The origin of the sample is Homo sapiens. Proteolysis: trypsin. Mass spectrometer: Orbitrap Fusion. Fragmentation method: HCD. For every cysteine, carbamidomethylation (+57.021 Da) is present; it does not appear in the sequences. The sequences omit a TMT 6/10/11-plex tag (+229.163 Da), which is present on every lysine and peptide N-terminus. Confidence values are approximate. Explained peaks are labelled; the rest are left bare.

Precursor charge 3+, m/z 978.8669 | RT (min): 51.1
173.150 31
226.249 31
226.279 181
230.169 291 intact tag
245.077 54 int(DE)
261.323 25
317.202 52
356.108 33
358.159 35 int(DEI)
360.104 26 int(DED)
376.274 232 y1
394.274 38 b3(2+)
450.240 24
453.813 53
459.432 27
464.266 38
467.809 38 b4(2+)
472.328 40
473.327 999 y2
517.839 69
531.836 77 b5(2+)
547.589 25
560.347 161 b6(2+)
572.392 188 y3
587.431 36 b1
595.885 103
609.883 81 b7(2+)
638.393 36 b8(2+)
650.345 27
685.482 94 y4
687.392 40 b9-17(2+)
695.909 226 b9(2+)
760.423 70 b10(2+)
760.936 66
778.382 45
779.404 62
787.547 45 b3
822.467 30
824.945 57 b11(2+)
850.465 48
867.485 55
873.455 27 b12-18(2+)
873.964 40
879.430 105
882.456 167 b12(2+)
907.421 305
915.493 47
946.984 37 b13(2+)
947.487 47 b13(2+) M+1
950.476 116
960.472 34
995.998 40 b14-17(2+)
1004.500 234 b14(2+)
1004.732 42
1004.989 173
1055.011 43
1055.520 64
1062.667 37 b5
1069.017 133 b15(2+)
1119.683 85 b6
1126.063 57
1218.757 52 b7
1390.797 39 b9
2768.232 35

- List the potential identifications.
  KVTFQGVGDEEDEDEIIVPK
Estimated confidence: 99%
Competing matches: nothing close

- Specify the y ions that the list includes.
  y1, y2, y3 and y4.

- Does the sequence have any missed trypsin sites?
  1 skipped, after K1.

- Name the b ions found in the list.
  b1, b3, b4, b5, b6, b7, b8, b9, b10, b11, b12, b13, b14 and b15.